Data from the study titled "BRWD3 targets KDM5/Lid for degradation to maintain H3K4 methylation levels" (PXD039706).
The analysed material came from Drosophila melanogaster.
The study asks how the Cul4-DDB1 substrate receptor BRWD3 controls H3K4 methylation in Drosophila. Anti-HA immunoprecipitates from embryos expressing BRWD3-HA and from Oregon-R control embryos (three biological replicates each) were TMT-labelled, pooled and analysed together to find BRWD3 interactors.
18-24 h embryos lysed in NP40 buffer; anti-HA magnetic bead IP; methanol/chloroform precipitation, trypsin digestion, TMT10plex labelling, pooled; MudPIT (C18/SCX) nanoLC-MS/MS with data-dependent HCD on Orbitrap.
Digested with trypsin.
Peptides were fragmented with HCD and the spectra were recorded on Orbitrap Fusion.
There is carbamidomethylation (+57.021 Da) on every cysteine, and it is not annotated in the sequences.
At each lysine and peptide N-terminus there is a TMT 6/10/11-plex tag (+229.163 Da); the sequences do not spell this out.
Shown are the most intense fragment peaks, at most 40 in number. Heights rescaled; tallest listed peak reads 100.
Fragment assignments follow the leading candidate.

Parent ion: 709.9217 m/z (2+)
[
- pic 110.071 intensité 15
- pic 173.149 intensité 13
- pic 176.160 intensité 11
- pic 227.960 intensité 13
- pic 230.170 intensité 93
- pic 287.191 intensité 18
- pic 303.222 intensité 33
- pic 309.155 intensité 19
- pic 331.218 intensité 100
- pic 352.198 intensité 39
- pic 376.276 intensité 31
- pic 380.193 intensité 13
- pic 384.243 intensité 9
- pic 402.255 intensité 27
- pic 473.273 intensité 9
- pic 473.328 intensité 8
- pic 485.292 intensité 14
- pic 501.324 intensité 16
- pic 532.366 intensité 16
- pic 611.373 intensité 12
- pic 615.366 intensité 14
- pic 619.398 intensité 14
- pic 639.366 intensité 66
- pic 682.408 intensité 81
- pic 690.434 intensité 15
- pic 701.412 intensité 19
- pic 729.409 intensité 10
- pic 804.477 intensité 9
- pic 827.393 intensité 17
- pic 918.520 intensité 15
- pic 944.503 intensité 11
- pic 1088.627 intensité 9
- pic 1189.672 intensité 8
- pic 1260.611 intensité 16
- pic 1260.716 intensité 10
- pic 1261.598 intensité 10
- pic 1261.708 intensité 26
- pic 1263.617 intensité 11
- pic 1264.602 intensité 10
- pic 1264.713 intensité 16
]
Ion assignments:
| m/z | ion |
|---|---|
| 376.276 | y1 +K |
| 532.366 | y3 +GV |
| 619.398 | y4 +S |
| 690.434 | y5 +A |
| 804.477 | y6 +N |
| 918.520 | y7 +N |
| 1088.627 | y9 +AV |
| 331.218 | b1 +T |
| 402.255 | b2 +A |
| 501.324 | b3 +V |
| 615.366 | b4 +N |
| 729.409 | b5 +N |
| 944.503 | b8 +ASG |
| 384.243 | b2-H2O |
| 303.222 | a1 |
| 473.328 | a3 |
| 701.412 | precursor-NH3++ |
| 230.170 | whole tag |
Leading candidate: TAVNNASGVK, near certain, 99%
Modified residues: only the fixed ones
Mass error: -0.4 ppm
Explained intensity: 50%
Protein match: LD38576p (neat, Q7K4I4)
Observed mass: 1417.829 Da